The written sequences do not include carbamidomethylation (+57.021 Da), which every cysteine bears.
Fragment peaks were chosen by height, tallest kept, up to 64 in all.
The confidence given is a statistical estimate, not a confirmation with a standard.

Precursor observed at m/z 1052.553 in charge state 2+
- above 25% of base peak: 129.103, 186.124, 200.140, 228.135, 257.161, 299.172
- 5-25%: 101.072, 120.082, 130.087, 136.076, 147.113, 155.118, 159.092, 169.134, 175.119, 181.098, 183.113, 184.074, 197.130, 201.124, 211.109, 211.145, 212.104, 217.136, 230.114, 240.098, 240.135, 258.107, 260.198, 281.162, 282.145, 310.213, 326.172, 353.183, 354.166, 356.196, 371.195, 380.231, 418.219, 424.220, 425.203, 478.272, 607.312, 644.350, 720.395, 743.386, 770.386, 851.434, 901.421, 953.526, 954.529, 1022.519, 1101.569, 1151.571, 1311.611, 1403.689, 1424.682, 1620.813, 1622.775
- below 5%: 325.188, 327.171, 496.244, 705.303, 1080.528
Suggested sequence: NIAGKPVICATQMLESMIK [99%]
Modifications: only the fixed ones | Molecular formula: C90H158N24O27S3 | Monoisotopic mass: 2103.0890 Da | Share of listed intensity explained: 55% | Bonds covered: 14 of 18 | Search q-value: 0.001 | Protein: Pyruvate kinase (ace-8, Q7RVA8) | Location: 301-319 | Protein's organism: Neurospora crassa | Neutral mass: 2103.091 Da | Termini: one end was not made by the enzyme
Fragment assignments: 147.113 [y1], 260.198 [y2], 478.272 [y4], 607.312 [y5], 720.395 [y6], 851.434 [y7], 1080.528 [y9], 1151.571 [y10], 1311.611 [y11], 1424.682 [y12], 1620.813 [y14], 228.135 [b2], 299.172 [b3], 356.196 [b4], 953.526 [b9], 129.103 [y1-H2O], 130.087 [y1-NH3], 211.109 [b2-NH3], 281.162 [b3-H2O], 282.145 [b3-NH3], 200.140 [a2], 257.161 [int(AGK)], 310.213 [int(PVI)], 101.072 [imm. Q]

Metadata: Organism(s): Neurospora crassa. Conditions of this sample: strain: FGSC 2489; genotype: wild type; medium: Vogel's salts, pre-grown on 2% sucrose; treatment: D-xylose; dose: 2 mM; time: 2 minute. The digesting enzyme was trypsin. Instrument for these spectra: Q Exactive.